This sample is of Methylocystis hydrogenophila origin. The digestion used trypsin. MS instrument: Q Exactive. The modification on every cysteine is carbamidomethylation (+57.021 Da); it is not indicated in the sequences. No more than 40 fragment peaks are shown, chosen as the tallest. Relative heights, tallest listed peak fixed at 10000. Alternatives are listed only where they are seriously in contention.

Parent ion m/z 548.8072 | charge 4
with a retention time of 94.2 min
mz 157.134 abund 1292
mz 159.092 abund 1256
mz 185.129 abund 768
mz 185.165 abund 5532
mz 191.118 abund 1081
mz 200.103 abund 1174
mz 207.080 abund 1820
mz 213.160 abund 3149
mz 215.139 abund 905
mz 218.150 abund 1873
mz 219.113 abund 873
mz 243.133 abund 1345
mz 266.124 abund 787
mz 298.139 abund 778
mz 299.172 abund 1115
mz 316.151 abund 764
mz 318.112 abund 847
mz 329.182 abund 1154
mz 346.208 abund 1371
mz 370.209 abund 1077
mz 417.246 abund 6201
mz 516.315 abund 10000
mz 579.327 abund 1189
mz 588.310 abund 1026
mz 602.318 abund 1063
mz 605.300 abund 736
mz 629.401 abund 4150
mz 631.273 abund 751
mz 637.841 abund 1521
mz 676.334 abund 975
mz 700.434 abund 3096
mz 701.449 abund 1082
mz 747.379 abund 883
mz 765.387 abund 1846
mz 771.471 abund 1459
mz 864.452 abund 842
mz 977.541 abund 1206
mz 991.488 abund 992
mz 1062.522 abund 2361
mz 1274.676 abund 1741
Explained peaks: 218.150 y2, 346.208 y3, 417.246 y4, 516.315 y5, 629.401 y6, 700.434 y7, 771.471 y8, 213.160 b2, 977.541 b9, 602.318 b11++, 1274.676 b12, 637.841 b12++, 329.182 y3-NH3, 185.165 a2, 157.134 internal LA-CO, 185.129 internal LA, 191.118 internal AF-CO, 200.103 internal AQ, 219.113 internal AF, 266.124 internal HQ, 298.139 internal PEA, 299.172 internal VAQ, 316.151 internal LSD, 370.209 internal VAQA
Putative IDs: {"VLSDLAIHQPEAFAAIVAQAK": 0.99}
Molecular formula: C100H162N26O29 | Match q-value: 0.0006 | Protein: Large ribosomal subunit protein bL20 (rplT, A0A3G8M5S3) | Position in protein: 94-114